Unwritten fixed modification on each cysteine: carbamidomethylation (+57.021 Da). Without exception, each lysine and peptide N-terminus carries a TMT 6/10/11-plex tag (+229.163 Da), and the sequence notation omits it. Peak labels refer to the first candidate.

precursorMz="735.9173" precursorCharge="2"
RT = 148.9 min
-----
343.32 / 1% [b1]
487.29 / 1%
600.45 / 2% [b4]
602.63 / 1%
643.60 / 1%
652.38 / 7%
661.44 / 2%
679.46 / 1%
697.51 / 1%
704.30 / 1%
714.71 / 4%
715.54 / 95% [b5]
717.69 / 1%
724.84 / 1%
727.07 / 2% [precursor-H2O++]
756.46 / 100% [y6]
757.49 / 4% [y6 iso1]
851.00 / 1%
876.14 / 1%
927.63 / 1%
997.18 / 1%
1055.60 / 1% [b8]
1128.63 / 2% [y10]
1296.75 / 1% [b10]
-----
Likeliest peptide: LGSLDPGWLQR
Estimated confidence: 99%
Other possibilities: none found
Modifications: only the fixed ones
Formula: C64[13C]4H108N17[15N]O18
Mass error: +0.5 ppm
Bonds covered: 5 of 10
Neutral mass: 1469.820 Da
Residues whose order the peaks leave open: G2-L4, P6-W8, L9-Q10

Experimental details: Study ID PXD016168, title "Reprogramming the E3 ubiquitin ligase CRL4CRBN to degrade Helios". Organism: Homo sapiens. Experimental condition: run type: fraction series; strain: Jurkat; material: cells; health: T-cell acute lymphoblastic leukemia cell line; time: 4 hours; tmt channels: vehicle (DMSO) x3, ALV1 1 µM, ALV2 1 µM; fraction: 22. Proteolytic enzyme: trypsin. Instrument and fragmentation method: Orbitrap Fusion Lumos, CID. Expect fragment mass errors of up to 0.5 m/z.